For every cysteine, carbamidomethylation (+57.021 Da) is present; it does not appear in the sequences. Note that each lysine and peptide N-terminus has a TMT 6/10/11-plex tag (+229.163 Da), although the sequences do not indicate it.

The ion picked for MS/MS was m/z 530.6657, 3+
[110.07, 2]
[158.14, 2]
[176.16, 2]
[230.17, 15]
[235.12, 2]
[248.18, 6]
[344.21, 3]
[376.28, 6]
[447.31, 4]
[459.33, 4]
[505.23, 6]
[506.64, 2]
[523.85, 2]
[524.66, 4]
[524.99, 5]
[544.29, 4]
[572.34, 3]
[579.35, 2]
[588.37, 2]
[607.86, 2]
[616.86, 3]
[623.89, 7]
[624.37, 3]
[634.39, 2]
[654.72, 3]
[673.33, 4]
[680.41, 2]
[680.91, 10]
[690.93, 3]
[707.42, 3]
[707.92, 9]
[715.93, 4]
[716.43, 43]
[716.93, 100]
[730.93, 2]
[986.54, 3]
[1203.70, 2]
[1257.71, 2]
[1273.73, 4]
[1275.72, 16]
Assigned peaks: 376.28 y1, 447.31 y2, 459.33 y4 2+, 523.85 y5 2+, 588.37 y6 2+, 623.89 y7 2+, 344.21 b1, 544.29 b3, 673.33 b4, 572.34 b6 2+, 607.86 b7 2+, 524.66 parent-H2O 3+, 524.99 parent-NH3 3+, 230.17 whole tag
Peptide call: NAEELKAK
Confidence: 0.99
Lower-ranked matches: none
Modifications: only the fixed ones
Elemental formula: C62[13C]12H127N14[15N]3O20
Intensity explained: 21%
Backbone bonds with an ion: 6 of 7
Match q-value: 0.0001
From protein: Apolipoprotein A-IV (APOA4, M3W955)
Protein positions: 248-255
Precursor neutral mass: 1588.975 Da
Residues the ladder does not order: L5-K6

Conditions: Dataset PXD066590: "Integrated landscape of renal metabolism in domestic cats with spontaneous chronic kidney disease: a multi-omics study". Sample species: Felis catus. Sample conditions: material: kidney medulla. Digestion: trypsin. Instrument: Orbitrap Fusion Lumos.